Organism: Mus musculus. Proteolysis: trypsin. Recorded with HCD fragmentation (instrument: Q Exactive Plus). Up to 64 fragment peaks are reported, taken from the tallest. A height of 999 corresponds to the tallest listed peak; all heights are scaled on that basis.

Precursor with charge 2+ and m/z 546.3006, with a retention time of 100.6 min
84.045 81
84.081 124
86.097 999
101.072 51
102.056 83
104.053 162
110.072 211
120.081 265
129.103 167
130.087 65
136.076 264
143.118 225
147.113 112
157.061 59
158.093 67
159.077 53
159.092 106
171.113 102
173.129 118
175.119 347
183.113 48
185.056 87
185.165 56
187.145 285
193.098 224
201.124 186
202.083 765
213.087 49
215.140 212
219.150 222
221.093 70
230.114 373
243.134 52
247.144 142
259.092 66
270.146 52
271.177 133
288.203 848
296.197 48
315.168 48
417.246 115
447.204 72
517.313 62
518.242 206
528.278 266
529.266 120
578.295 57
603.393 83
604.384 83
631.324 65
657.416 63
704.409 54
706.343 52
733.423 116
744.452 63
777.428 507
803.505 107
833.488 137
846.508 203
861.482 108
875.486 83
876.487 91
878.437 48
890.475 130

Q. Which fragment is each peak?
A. 147.113 is y1 +K; 517.313 is y4 +WAI; 777.428 is y6 +PY; 202.083 is b2 +SN; 315.168 is b3 +I; 129.103 is y1-H2O; 130.087 is y1-NH3; 185.056 is b2-NH3; 447.204 is int. PYW; 518.242 is int. PYWA; 631.324 is int. PYWAI; 84.081 is imm K-NH3; 86.097 is imm L/I; 136.076 is imm Y; 159.092 is imm W

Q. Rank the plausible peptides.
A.
#1 SNIPYWAIK: 99%

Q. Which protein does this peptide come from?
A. Cathepsin F (Ctsf, Q9R013), residues 420 to 428.

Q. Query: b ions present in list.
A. b2 and b3.